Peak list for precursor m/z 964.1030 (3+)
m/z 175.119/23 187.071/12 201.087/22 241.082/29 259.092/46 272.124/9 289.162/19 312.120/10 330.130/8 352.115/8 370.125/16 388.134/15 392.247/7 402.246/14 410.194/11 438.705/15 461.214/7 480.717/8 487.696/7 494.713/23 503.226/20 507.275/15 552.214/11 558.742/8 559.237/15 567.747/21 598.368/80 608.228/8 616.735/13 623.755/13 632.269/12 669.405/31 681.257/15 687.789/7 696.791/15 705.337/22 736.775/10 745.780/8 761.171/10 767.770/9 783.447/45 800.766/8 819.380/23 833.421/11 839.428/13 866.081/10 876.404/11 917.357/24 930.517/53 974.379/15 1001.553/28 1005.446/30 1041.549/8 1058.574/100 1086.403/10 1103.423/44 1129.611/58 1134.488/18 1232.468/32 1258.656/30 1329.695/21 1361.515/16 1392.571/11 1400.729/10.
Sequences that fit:
1. (+304.21)-SDS(+79.97)ENGEEEEAAEAGAFNAPVINR	almost certain, 98%
Molecular formula: C110[13C]7H182N31[15N]2O50P
Monoisotopic mass: 2889.2626 Da
Share of listed intensity explained: 75%
Bonds covered: 20 of 23
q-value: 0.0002
Species: Mus musculus
Measured neutral mass: 2889.287 Da
Residues whose order the peaks leave open: S3-N5, P20-V21
What each peak is:
  175.119 y1
  289.162 y2
  402.246 y3
  598.368 y5
  669.405 y6
  783.447 y7
  930.517 y8
  1001.553 y9
  1058.574 y10
  1129.611 y11
  1258.656 y12
  1329.695 y13
  1400.729 y14
  392.247 b1
  507.275 b2
  917.357 b5
  974.379 b6
  1103.423 b7
  1232.468 b8
  1361.515 b9
  1041.549 y10-17
  705.337 b4-98
  819.380 b5-98
  876.404 b6-98
  1005.446 b7-98
  1086.403 b7-17
  1134.488 b8-98
  1392.571 b10-98
  187.071 int(GE)
  201.087 int(EA)
  241.082 int(EE-18)
  259.092 int(EE)
  272.124 int(EAA)
  312.120 int(EEA-18)
  330.130 int(EEA)
  370.125 int(EEE-18)
  388.134 int(EEE)

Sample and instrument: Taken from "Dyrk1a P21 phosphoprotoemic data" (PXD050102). Sample source (organism): Mus musculus. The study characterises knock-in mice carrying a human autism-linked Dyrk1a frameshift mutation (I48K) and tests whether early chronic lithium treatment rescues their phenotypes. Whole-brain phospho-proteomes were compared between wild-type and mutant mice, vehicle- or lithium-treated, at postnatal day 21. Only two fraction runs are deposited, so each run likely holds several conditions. Recorded for this sample: material: whole brain; time: postnatal day 21; extract: phosphopeptide immunoaffinity enrichment. The enzyme used for digestion was trypsin. The spectra come from Orbitrap Fusion, and fragmentation was by HCD.